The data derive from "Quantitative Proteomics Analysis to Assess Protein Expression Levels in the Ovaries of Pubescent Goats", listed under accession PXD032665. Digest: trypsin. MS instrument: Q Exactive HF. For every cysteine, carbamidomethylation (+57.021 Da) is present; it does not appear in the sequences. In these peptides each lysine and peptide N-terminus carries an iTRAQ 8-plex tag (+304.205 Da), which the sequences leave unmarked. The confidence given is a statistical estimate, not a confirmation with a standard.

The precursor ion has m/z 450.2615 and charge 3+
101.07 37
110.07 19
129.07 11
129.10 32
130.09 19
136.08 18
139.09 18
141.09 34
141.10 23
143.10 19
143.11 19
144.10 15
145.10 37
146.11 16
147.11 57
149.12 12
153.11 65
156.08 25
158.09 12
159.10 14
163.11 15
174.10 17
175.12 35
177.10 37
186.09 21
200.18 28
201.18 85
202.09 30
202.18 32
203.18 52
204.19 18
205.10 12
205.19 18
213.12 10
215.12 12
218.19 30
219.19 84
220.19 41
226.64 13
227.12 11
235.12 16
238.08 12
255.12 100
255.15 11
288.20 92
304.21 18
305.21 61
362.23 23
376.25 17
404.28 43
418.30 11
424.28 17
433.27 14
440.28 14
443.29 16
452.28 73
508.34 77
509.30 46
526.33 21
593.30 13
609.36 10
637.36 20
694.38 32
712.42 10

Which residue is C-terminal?
K = lysine.

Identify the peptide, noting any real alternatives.
- FGQGFGK	95%

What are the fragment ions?
  101.07 immonium Q
  305.21 intact tag
  424.28 a1+
  452.28 b1+
  508.34 y2+
  509.30 b2+
  609.36 a3+
  637.36 b3+
  694.38 b4+
  712.42 y4+

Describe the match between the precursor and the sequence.
Referenced to the computed m/z of 450.2660, the error is -9.9 ppm.

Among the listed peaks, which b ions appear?
b1, b2, b3 and b4.